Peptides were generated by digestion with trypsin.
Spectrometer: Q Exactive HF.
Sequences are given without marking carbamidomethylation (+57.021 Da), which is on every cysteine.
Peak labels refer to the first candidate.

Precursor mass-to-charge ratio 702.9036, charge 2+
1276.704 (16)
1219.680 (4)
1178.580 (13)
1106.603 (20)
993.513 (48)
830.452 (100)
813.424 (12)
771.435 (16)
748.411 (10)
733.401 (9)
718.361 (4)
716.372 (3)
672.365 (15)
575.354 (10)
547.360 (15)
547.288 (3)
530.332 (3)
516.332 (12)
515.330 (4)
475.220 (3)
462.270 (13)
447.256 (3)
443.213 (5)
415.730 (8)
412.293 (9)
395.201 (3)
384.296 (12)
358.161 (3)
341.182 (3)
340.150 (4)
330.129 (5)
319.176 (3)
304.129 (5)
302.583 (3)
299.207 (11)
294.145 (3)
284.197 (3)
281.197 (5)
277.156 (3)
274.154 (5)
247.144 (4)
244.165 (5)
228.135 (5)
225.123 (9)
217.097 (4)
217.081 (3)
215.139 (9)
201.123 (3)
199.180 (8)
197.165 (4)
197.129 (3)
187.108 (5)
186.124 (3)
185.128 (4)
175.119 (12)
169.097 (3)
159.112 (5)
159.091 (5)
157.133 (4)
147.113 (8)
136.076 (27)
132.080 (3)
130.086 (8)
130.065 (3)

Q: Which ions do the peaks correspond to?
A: y1+ +R at 175.12, y6+ at 733.40, y7+ +P at 830.45, y7++ at 415.73, y8+ +Y at 993.51, y9+ +I at 1106.60, y10+ +L at 1219.68, y11+ +G at 1276.70, b2+ +KG at 186.12, b3+ +L at 299.21, b4+ +I at 412.29, b5+ +Y at 575.35, y6-NH3+ at 716.37, y7-NH3+ at 813.42, b2-NH3+ at 169.10, b3-H2O+ at 281.20, a4+ at 384.30, a5+ at 547.36, int(NI) at 228.14, int(IY) at 277.16, int(GLI) at 284.20, imm Y at 136.08

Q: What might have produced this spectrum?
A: KGLIYPPFSNIR
P(correct): 99%

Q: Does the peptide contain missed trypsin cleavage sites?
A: Yes; the enzyme missed 1, after K1.